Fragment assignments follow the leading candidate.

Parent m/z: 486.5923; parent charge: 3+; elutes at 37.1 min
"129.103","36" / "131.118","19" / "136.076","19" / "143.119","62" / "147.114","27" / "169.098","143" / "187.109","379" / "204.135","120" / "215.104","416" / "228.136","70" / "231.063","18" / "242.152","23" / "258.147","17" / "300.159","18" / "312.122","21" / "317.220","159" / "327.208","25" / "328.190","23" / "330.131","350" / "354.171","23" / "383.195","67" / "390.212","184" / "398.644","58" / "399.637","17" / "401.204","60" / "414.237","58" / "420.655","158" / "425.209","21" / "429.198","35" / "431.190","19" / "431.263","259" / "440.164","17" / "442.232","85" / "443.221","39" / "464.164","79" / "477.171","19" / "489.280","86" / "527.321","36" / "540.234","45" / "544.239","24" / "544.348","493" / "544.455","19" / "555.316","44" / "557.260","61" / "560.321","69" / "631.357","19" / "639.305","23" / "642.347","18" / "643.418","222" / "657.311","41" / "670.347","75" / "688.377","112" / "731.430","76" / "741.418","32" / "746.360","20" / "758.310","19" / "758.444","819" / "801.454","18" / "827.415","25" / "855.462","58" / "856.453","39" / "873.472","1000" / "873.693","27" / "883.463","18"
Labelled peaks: 354.171 = b3-H2O; 390.212 = y4; 425.209 = b4-H2O; 443.221 = b4; 489.280 = y5; 540.234 = b5-H2O; 560.321 = y6; 631.357 = y7; 639.305 = b6-H2O; 657.311 = b6; 688.377 = y8; 801.454 = y9; 827.415 = b8
Call: EELADVLGAAVGASR (confidence 90%)
Modified residues: none
Formula: C61H104N18O23
Intensity explained: 11%
Bond coverage: 7 of 14
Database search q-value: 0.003
Measured neutral mass: 1456.755 Da

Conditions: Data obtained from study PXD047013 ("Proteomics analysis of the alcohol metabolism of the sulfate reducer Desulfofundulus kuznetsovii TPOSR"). Origin (species): Desulfofundulus sp. TPOSR. The sample: strain: TPOSR (DSM 110707); genome: GCF_011393055.1; material: cells; treatment: methanol (20 mM) as electron donor; time: mid-exponential phase. The peptides come from proteins digested with trypsin. MS2 spectra: HCD, acquired on Orbitrap Exploris 480.